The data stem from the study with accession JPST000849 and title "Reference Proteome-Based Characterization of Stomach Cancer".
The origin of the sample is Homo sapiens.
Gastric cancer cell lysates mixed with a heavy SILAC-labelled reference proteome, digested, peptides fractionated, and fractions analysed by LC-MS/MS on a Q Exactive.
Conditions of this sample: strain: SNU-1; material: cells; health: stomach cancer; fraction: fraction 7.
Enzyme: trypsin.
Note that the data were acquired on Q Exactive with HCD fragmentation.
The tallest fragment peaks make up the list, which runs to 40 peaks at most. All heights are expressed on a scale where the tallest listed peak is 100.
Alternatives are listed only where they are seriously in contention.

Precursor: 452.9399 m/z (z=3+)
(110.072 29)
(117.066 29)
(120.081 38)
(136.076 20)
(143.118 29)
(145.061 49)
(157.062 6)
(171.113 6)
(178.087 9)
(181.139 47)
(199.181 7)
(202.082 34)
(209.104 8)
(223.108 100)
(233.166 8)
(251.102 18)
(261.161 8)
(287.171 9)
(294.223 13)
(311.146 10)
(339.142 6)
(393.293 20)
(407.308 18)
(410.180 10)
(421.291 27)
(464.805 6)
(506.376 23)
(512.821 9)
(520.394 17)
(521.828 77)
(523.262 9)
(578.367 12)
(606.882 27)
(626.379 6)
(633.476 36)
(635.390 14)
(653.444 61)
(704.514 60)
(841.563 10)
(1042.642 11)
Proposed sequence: SGGLGGSHALLLLR[+6.0201]
Assignment confidence: firm, 99%
Modifications: a heavy SILAC label on R14
Formula: C53[13C]6H103N19O17
Order taken from the database: none
Fragment assignments:
110.072  immonium H
117.066  a2
143.118  int. GL-CO
145.061  b2
171.113  int. GL
181.139  y1
202.082  b3
209.104  int. HA
294.223  y2
339.142  int. GGSH
407.308  y3
421.291  y7(2+)
464.805  y8(2+)
512.821  y10-H2O(2+)
520.394  y4
521.828  y10(2+)
578.367  y11(2+)
606.882  y12(2+)
626.379  y13-H2O(2+)
633.476  y5
635.390  y13(2+)
704.514  y6
1042.642  y10